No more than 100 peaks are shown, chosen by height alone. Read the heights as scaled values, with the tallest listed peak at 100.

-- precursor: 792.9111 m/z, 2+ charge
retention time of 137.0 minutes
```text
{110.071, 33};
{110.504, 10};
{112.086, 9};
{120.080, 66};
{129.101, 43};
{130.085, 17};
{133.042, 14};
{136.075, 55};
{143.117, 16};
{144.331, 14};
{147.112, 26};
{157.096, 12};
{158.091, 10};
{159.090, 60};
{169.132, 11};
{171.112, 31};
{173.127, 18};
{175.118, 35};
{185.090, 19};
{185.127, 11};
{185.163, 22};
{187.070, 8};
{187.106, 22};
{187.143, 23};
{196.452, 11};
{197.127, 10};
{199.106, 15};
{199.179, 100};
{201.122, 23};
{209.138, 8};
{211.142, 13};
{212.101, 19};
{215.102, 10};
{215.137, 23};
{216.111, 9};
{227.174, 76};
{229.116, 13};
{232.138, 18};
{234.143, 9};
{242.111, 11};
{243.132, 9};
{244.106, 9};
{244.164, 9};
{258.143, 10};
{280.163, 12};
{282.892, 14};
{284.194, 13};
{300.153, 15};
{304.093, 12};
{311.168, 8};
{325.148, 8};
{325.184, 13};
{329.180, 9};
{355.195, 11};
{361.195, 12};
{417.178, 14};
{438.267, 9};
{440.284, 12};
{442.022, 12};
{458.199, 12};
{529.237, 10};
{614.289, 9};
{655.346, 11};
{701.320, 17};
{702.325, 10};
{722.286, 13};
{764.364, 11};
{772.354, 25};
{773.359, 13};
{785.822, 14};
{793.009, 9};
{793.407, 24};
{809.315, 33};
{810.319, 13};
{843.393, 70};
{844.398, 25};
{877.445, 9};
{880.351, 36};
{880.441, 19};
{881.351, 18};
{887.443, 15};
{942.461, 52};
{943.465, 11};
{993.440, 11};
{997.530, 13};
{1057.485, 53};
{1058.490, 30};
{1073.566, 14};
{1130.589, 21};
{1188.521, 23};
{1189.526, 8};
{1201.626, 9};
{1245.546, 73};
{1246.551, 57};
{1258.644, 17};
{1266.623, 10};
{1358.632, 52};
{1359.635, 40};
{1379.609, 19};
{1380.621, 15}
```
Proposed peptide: IIIGMDVAASEFYR (confidence 0.99)
Mods: none
Calculated monoisotopic mass: 1583.8018 Da
Mass error: +3.7 ppm
Cleavages seen: 10 of 13
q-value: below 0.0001
Observed mass: 1583.808 Da
Peaks accounted for:
- Imm-R-NH3, 112.09
- Imm-F, 120.08
- Imm-Y, 136.08
- y1-NH3, 158.09
- y1, 175.12
- a2, 199.18
- b2, 227.17
- internal-IIG, 284.19
- internal-GMD, 304.09
- internal-VAAS, 329.18
- internal-IGMD, 417.18
- y4, 614.29
- y5, 701.32
- y5 13C, 702.33
- y6, 772.35
- y6 13C, 773.36
- y7, 843.39
- y7 13C, 844.40
- y8, 942.46
- y8 13C, 943.47
- y9, 1057.49
- y9 13C, 1058.49
- y10, 1188.52
- y10 13C, 1189.53
- y11, 1245.55
- y11 13C, 1246.55
- y12, 1358.63
- y12 13C, 1359.64

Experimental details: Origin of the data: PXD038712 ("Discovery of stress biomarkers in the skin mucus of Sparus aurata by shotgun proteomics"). organism=Sparus aurata. Recorded for this sample: material: skin mucus; treatment: repeated net-handling. Peptides were generated by digestion with trypsin. Measurements were performed with Q Exactive as the instrument.